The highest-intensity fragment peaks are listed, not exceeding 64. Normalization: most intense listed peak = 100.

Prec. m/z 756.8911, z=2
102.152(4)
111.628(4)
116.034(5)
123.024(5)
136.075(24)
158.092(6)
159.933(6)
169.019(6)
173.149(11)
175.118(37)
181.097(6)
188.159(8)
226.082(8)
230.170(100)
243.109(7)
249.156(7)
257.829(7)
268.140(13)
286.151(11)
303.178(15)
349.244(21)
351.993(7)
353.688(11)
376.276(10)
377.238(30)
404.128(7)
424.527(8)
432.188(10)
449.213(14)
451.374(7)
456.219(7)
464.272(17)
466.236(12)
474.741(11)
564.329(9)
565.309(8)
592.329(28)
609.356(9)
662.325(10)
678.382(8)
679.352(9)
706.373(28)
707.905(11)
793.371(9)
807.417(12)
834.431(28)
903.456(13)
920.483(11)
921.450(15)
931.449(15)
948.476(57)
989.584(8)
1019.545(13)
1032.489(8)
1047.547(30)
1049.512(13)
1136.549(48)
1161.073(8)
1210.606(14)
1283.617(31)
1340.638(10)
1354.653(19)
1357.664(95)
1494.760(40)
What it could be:
  [TMT6plex]-FSQNQNVYQR	99%
Modified residues: a TMT 6/10/11-plex tag on the N-terminus | Molecular formula: C63[13C]4H102N19[15N]O20 | Explained intensity: 62% | From protein: RNA/RNP complex-1-interacting phosphatase (DUSP11, A0A8C0ST56) | Residues: 270-279 | Organism: Canis lupus | Residues the ladder does not order: none
Assigned peaks:
m/z 136.075: immonium Y
m/z 158.092: y1-NH3
m/z 175.118: y1
m/z 230.170: tag ion
m/z 243.109: QN internal
m/z 286.151: y2-NH3
m/z 303.178: y2
m/z 349.244: a1
m/z 377.238: b1
m/z 449.213: y3-NH3
m/z 456.219: NQNV internal
m/z 464.272: b2
m/z 466.236: y3
m/z 564.329: a3
m/z 565.309: y4
m/z 592.329: b3
m/z 662.325: y5-NH3
m/z 678.382: a4
m/z 679.352: y5
m/z 706.373: b4
m/z 807.417: y6
m/z 834.431: b5
m/z 920.483: a6
m/z 921.450: y7
m/z 931.449: b6-NH3
m/z 948.476: b6
m/z 1019.545: a7
m/z 1032.489: y8-NH3
m/z 1047.547: b7
m/z 1049.512: y8
m/z 1136.549: y9
m/z 1210.606: b8

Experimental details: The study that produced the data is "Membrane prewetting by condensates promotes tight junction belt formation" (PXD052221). The sample was sourced from Canis lupus familiaris. Sample details: strain: MDCK-II. Proteolytic enzyme: trypsin. Source instrument: Orbitrap Fusion Lumos.